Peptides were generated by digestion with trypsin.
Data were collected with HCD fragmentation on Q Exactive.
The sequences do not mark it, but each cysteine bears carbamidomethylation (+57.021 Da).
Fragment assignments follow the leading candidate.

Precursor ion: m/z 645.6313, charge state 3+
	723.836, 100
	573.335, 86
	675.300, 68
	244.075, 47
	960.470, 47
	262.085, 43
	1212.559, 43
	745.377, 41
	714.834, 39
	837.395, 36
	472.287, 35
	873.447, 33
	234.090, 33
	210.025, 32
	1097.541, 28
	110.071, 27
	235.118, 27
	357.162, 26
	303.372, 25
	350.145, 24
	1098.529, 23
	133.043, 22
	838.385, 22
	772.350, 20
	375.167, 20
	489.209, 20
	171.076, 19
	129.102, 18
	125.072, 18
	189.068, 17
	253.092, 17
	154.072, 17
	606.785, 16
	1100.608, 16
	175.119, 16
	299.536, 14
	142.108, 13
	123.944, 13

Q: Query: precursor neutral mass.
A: 1933.872 Da; that is (m/z − 1.00728) times 3.

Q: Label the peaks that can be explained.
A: 175.119 (y1), 472.287 (y4), 573.335 (y5), 745.377 (y7), 873.447 (y9), 960.470 (y10), 1097.541 (y11), 1212.559 (y12), 606.785 (y12 2+), 675.300 (y13 2+), 723.836 (y14 2+), 837.395 (y16 2+), 262.085 (b2), 375.167 (b3), 489.209 (b4), 714.834 (y14-H2O 2+), 772.350 (y15-NH3 2+), 244.075 (b2-H2O), 357.162 (b3-H2O), 133.043 (a1), 234.090 (a2), 235.118 (internal PH), 253.092 (internal HD), 350.145 (internal PHD), 110.071 (imm(H))

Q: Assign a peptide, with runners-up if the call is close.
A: CTLNPHDHSGAGDTPISR [0.99]

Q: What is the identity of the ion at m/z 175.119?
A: At m/z 175.119 the ion is y1, which denotes the last residue (R), charge 1+.

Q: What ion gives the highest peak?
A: m/z 723.836 = y14 2+; the last 14 residues (PHDHSGAGDTPISR), charge 2+.